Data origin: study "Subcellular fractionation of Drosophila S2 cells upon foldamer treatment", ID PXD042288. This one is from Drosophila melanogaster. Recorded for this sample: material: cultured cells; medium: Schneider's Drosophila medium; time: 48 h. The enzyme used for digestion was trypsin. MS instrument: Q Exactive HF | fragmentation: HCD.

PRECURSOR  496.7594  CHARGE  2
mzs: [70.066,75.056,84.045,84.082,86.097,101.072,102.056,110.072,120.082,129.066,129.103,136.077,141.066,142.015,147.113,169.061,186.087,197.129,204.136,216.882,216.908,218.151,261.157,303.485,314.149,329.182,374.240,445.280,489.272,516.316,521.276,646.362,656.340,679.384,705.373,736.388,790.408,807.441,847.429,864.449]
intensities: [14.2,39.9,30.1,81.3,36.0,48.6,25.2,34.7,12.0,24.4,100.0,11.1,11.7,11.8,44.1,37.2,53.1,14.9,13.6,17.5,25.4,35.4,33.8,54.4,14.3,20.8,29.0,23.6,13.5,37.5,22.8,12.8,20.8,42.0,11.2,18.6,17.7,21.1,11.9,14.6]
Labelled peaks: Q-NH3 immonium at 84.045, K-NH3 immonium at 84.082, L/I immonium at 86.097, Q immonium at 101.072, y1-H2O at 129.103, Y immonium at 136.077, y1 at 147.113, b2-NH3 at 169.061, b2 at 186.087, y2 at 261.157, b3 at 314.149, y3 at 374.240, y4 at 445.280, y5 at 516.316, y6 at 679.384, y7-NH3 at 790.408, y7 at 807.441
Possible identities:
#1 GQQYAALNK: 90%
PTMs: none
Chemical formula: C43H69N13O14
Calculated mass: 991.5087 Da
Precursor error: -4.5 ppm
Intensity explained: 58%
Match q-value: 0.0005
Stretches of unproven order: G1-Q2